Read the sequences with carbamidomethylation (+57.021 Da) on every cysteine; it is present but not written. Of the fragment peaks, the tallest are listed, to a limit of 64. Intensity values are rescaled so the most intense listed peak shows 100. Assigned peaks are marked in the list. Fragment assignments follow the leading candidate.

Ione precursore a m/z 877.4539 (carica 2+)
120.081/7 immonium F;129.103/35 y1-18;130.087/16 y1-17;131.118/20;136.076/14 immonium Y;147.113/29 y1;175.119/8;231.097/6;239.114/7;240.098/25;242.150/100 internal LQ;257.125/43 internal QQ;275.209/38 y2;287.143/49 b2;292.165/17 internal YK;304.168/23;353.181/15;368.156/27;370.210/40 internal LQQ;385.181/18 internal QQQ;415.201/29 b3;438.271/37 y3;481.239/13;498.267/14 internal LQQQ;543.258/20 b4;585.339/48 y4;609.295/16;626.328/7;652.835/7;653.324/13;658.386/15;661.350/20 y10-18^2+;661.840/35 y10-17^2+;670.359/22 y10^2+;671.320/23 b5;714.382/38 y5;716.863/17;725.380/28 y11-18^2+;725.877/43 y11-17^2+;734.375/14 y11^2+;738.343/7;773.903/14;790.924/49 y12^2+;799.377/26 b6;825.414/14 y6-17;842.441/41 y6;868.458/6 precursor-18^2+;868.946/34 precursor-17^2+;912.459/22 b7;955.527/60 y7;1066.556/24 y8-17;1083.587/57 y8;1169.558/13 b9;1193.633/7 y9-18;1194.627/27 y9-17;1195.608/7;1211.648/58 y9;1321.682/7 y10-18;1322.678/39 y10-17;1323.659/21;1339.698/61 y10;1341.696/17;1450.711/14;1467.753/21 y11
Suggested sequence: (+42.01)-MLQQQQLQEFYKK
Confidence in the match: 0.99
Modifications: acetylation on the N-terminus; Chemical formula: C79H124N20O23S; Monoisotopic mass: 1752.8869 Da; Error: +3.6 ppm; Explained intensity: 82%; Observed mass: 1752.893 Da; Residues the ladder does not order: none

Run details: Origin (species): Homo sapiens. Fragmentation | HCD.